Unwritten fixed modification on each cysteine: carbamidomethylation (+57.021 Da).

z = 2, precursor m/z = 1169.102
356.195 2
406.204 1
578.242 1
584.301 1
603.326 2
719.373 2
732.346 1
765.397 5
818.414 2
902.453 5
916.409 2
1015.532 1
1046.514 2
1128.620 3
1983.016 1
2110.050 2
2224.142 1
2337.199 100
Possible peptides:
1. NLQLDYADLYLIHYPVQMK [near certain]
PTMs: none
Calculated mass: 2336.1875 Da
Explained intensity: 94%
Bond coverage: 10 of 18
Protein: Aldo-keto reductase family 1, member C19 (Akr1c19, G3X9Y6)
Protein's organism: Mus musculus
Residues whose order the peaks leave open: N1-L2, L4-D5, Y6-A7, D8-L9, Y14-V16, Q17-K19
Ion assignments: 356.20: b3, 406.20: y3, 584.30: b5, 765.40: y6, 818.41: b7, 902.45: y7, 916.41: b8-NH3, 1015.53: y8, 1046.51: b9, 1128.62: y9, 2110.05: y17, 2337.20: precursor

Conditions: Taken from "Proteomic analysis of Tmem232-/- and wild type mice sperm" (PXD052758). The sample was sourced from Mus musculus. Sample conditions: material: sperm from caudal epididymis; time: 8 weeks old; multiplexed genotypes: Tmem232 knockout and wild type. Protease used: trypsin. The experiment used timsTOF Pro as its mass spectrometer. Charge deconvolution was applied to those fragments whose charge was readable.